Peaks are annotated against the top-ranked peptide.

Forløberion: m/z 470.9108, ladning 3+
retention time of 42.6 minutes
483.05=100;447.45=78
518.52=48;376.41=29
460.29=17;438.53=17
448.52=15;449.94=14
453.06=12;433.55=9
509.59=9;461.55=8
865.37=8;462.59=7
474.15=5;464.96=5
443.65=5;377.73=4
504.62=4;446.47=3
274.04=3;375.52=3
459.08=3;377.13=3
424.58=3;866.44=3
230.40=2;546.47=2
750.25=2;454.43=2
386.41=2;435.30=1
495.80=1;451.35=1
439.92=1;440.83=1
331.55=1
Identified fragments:
483.05: b(11) 2+
447.45: y(2)
518.52: b(12) 2+
376.41: y(1)
448.52: y(2) M+1
453.06: y(7) 2+
433.55: b(10) 2+
509.59: b(12)-H2O 2+
865.37: b(10)
866.44: b(10) M+1
Rank 1: GAHPSGGADDVAK[+229.1629] (0.99)
Modifications: a TMT 6/10/11-plex tag on K13
Molecular formula: C56[13C]4H96N17[15N]O21
Precursor error: +0.3 ppm
Backbone bonds with an ion: 4 of 12
Protein match: Cytoskeleton-associated protein 4 (Ckap4, Q8BMK4)
Protein's organism: Mus musculus
Observed mass: 1409.711 Da
Residues whose order the peaks leave open: G1-G6, G7-D10

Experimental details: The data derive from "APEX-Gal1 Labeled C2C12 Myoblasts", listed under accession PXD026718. Organism: Mus musculus. Conditions of this sample: strain: C2C12; material: myoblast cells; treatment: APEX-galectin-1 proximity labeling; extract: streptavidin enrichment of biotinylated proteins. Digestion: trypsin. These are CID spectra acquired on Orbitrap Fusion. Fragment tolerance: 0.5 m/z.